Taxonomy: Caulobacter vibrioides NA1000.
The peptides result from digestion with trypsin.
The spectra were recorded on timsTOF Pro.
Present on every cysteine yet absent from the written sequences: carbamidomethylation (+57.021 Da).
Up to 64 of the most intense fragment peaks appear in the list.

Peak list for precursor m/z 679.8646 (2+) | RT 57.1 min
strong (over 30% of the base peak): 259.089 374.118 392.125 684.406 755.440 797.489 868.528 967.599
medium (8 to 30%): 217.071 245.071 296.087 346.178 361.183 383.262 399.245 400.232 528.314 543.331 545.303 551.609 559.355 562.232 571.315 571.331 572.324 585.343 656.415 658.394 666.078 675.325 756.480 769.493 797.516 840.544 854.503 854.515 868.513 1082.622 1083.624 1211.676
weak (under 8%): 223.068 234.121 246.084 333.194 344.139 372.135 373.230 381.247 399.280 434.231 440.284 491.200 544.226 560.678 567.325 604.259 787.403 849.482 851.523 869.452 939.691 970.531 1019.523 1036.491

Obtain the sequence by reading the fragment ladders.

Precursor record: m/z 679.8646 | charge 2+ | neutral mass 1357.715 Da.

Stepping through the y ions from the C-terminus, beginning from water plus a proton (19.018):
y(n) 392.125: +373.107 = residues not identified by this step
y(n) 491.200: +99.075 = V
y(n) 562.232: +71.032 = A
y(n) 675.325: +113.093 = L/I
From the last y ion up to MH+: 683.40 = residues not identified by this step

Stepping through the b ions from the N-terminus, beginning from a proton (1.007):
b(n) 381.247: +380.240 = residues not identified by this step
b(n) 528.314: +147.067 = F
b(n) 585.343: +57.029 = G
b(n) 684.406: +99.063 = V
b(n) 797.489: +113.083 = L/I
b(n) 868.528: +71.039 = A
b(n) 967.599: +99.071 = V
b(n) 1082.622: +115.023 = D
b(n) 1211.676: +129.054 = E
From the end of the b ladder to the whole peptide (MH+, less water): 129.04 = E

What the steps support is <gap 380.240>FGVLAVDEE; they leave the rest open. Mass does not tell L from I, so L stands for either.

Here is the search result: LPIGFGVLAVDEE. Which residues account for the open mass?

380.240: LPIG, 380.242 by calculation
Whole peptide: calculated 1357.713 Da, measured 1357.715.

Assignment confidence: almost certain
Peaks accounted for: y2-H2O at 259.089; int(GFGV) at 361.183; y3-H2O at 374.118; b4 at 381.247; int(VLAV) at 383.262; y3 at 392.125; y4 at 491.200; b5 at 528.314; y5-H2O at 544.226; y5 at 562.232; b6-H2O at 567.325; b6 at 585.343; a7 at 656.415; y6 at 675.325; b7 at 684.406; a8 at 769.493; b8 at 797.489; b9 at 868.528; b10 at 967.599; b11 at 1082.622; b11 iso1 at 1083.624; b12 at 1211.676